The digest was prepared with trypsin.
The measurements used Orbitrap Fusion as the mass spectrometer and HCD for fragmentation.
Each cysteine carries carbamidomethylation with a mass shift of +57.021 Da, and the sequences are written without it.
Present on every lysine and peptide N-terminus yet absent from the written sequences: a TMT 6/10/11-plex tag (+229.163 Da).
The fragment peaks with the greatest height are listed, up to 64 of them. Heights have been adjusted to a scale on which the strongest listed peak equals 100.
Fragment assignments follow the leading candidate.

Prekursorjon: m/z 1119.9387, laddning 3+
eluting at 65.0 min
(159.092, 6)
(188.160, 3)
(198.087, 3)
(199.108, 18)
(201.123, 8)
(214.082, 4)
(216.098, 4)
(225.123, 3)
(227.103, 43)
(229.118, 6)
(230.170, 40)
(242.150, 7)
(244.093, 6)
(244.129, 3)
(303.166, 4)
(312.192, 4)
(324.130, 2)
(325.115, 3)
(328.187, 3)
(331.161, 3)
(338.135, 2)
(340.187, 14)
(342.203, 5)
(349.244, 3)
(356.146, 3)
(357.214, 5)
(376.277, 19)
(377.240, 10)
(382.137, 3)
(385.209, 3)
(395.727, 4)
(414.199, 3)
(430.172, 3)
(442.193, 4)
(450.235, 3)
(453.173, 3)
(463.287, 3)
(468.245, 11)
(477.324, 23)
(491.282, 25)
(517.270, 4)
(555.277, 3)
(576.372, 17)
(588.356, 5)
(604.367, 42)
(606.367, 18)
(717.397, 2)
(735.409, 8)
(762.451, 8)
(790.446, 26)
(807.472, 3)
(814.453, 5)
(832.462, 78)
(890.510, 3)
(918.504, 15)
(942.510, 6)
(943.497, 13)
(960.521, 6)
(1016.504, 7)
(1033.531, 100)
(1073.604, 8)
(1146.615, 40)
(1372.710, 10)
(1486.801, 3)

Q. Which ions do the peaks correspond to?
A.
y1 +K	376.277
y2 +T	477.324
y3 +E	606.367
y4 +E	735.409
y5 +P	832.462
y6 +Q	960.521
y7 +L	1073.604
b1 +F	377.240
b2 +N	491.282
b3 +L	604.367
b4 +W	790.446
b5 +Q	918.504
b6 +D	1033.531
b7 +L	1146.615
b9 +PE	1372.710
y3-H2O	588.356
y4-H2O	717.397
y5-H2O	814.453
y6-H2O	942.510
y6-NH3	943.497
b6-NH3	1016.504
a1	349.244
a2	463.287
a3	576.372
a4	762.451
a5	890.510
int. QS-H2O	198.087
int. PE-CO	199.108
int. DL-CO	201.123
int. QS	216.098
int. PE	227.103
int. DL	229.118
int. IQ	242.150
int. QD	244.093
int. SGV	244.129
int. VLD	328.187
int. SSGV	331.161
int. PEE-H2O	338.135
int. LPE	340.187
int. LDI	342.203
int. PEE	356.146
int. SGVL	357.214
int. GVLD	385.209
int. WQD	430.172
int. PEIQ	468.245
int. PEIQS	555.277
imm(W)	159.092
intact tag	230.170

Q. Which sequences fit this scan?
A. FNLWQDLPEIQSSGVLDILQPEETK
Reliability: very high
Not ruled out: none

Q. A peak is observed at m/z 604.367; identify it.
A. m/z 604.367 corresponds to b3, i.e. the first 3 residues (FNL), charge 1+.

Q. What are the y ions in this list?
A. y1, y2, y3, y4, y5, y6 and y7.

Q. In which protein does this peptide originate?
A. Ephexin-1 (Ngef, Q5BKC9), residues 240 to 264.